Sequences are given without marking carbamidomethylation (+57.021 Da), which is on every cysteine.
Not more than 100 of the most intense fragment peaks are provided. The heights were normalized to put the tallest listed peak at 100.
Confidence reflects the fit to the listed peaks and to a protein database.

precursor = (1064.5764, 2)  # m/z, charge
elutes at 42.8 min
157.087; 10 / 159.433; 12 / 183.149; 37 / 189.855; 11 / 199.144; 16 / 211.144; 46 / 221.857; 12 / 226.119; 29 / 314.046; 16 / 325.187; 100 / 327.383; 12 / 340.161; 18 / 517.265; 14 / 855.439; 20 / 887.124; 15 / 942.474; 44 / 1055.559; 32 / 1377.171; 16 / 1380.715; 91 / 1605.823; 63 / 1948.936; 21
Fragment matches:
int PI-CO	183.149
b2	199.144
int PI	211.144
int PQ	226.119
int PIN	325.187
int NPQ	340.161
y7	855.439
y8	942.474
y9	1055.559
y12	1380.715
y14	1605.823
Putative IDs: {"VVPINPQPDILSGNNYFIK": "high"}
PTMs: none
Monoisotopic mass: 2127.1364 Da
Order taken from the database: P3-N5, P6-Q7, P8-I10, G13-K19

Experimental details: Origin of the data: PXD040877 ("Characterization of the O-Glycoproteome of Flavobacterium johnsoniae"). The specimen is from Flavobacterium johnsoniae UW101. Conditions of this sample: strain: UW101; extract: SDS-PAGE gel bands, trypsin digest. Digestion was done with trypsin. Note that the instrument was Orbitrap Fusion Lumos.